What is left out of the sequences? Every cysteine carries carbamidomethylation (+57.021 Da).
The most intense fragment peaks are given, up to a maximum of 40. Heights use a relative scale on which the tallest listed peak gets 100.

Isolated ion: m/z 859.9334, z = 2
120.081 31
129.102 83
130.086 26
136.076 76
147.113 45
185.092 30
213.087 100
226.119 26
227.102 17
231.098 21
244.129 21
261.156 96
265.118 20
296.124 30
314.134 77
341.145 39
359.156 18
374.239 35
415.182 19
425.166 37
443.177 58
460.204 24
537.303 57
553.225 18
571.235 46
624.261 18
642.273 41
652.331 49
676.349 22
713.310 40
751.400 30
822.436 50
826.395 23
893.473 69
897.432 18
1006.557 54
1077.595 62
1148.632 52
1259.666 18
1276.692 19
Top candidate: PDTEQAALAAVDYINK
Probability correct: 0.99
Modifications: none
Formula: C75H119N19O27
Calculated monoisotopic mass: 1717.8523 Da
Bonds covered: 14 of 15
From protein: Alpha-2-HS-glycoprotein (AHSG, P12763)
Residues: 35-50
Species: Bos taurus
Neutral mass: 1717.852 Da
Specificity: one end was not made by the enzyme
Stretches of unproven order: P1-D2
Explained peaks: 147.11 y1, 261.16 y2, 374.24 y3, 537.30 y4, 652.33 y5, 751.40 y6, 822.44 y7, 893.47 y8, 1006.56 y9, 1077.60 y10, 1148.63 y11, 1276.69 y12, 213.09 b2, 314.13 b3, 443.18 b4, 571.24 b5, 642.27 b6, 713.31 b7, 826.40 b8, 897.43 b9, 129.10 y1-H2O, 130.09 y1-NH3, 244.13 y2-NH3, 1259.67 y12-NH3, 296.12 b3-H2O, 425.17 b4-H2O, 553.23 b5-H2O, 624.26 b6-H2O, 185.09 a2, 415.18 a4, 231.10 internal TE, 341.15 internal TEQ-H2O, 359.16 internal TEQ, 136.08 immonium Y

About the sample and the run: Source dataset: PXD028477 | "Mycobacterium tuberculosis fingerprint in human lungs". The study covers Homo sapiens and Mycobacterium tuberculosis H37Rv. Sample conditions: material: exhaled breath condensate; extract: total protein, trypsin digest. Enzyme used for proteolysis: trypsin. Spectra from Q Exactive HF-X.